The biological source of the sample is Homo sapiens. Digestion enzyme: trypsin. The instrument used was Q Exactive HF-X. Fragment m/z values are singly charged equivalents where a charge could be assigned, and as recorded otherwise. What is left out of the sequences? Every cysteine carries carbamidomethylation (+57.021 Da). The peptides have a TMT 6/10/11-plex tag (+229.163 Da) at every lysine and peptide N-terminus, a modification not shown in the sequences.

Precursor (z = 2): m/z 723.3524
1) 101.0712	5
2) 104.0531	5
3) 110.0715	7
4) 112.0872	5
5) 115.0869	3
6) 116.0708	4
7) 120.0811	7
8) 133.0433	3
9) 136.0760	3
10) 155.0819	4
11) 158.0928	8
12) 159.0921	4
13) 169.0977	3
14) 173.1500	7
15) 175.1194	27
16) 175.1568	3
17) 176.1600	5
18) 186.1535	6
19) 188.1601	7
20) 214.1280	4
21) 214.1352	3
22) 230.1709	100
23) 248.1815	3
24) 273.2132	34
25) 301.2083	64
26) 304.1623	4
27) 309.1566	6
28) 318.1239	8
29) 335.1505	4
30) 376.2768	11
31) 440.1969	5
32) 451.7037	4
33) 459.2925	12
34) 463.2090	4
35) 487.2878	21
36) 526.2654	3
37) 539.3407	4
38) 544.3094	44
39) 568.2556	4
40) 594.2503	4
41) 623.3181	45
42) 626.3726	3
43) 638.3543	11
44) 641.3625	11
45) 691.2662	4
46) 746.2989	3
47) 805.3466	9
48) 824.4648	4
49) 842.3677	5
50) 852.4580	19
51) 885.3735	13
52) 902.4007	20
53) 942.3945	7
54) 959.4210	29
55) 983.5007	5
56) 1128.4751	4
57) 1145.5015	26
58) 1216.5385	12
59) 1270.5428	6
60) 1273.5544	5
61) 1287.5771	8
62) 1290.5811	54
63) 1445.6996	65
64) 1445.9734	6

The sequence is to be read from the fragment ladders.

The neutral mass calculated from the precursor m/z 723.3524 and charge 2+ is 1444.690 Da.

y ladder, read from the C-terminal end, beginning with water plus a proton (19.018):
y1 175.1194: +156.1016 = R
y2 335.1505: +160.0311 = C(+57.02)
y3 463.2090: +128.0585 = Q
y4 594.2503: +131.0413 = M
y6 805.3466: +211.0963 = perhaps N + P (order unknown)
y7 902.4007: +97.0541 = P
y8 959.4210: +57.0203 = G
y9 1145.5015: +186.0805 = W
Gap between the last y ion and the whole peptide (MH+): 300.20 = A with the terminal +229.16

b ladder (N-terminus first), start = proton (1.007):
b1 301.2083: +300.2010 = A with the terminal +229.16
b2 487.2878: +186.0795 = W
b3 544.3094: +57.0216 = G
b4 641.3625: +97.0531 = P
b6 852.4580: +211.0955 = perhaps N + P (order unknown)
b7 983.5007: +131.0427 = M
From the last b ion to the whole peptide (MH+ - H2O): 444.19 = an unassigned stretch

Partial sequence: AWGP<gap 211.0955>MQCR.

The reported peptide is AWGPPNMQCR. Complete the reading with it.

211.0955: PN, 211.096 by calculation
The peptide's calculated mass is 1444.691 Da.

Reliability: 99%
Peak assignments:
| m/z | ion |
|---|---|
| 101.0712 | imm. Q |
| 104.0531 | imm. M |
| 112.0872 | imm. R-NH3 |
| 133.0433 | imm. C(cam) |
| 155.0819 | int. GP |
| 158.0928 | y1-NH3 |
| 159.0921 | imm. W |
| 175.1194 | y1 |
| 230.1709 | whole tag |
| 273.2132 | a1 |
| 301.2083 | b1 |
| 309.1566 | int. PPN |
| 318.1239 | y2-NH3 |
| 335.1505 | y2 |
| 440.1969 | int. PPNM |
| 451.7037 | y7^2+ |
| 459.2925 | a2 |
| 463.2090 | y3 |
| 487.2878 | b2 |
| 544.3094 | b3 |
| 568.2556 | int. PPNMQ |
| 594.2503 | y4 |
| 641.3625 | b4 |
| 691.2662 | y5-NH3 |
| 805.3466 | y6 |
| 824.4648 | a6 |
| 852.4580 | b6 |
| 885.3735 | y7-NH3 |
| 902.4007 | y7 |
| 942.3945 | y8-NH3 |
| 959.4210 | y8 |
| 983.5007 | b7 |
| 1128.4751 | y9-NH3 |
| 1145.5015 | y9 |
| 1445.6996 | parent |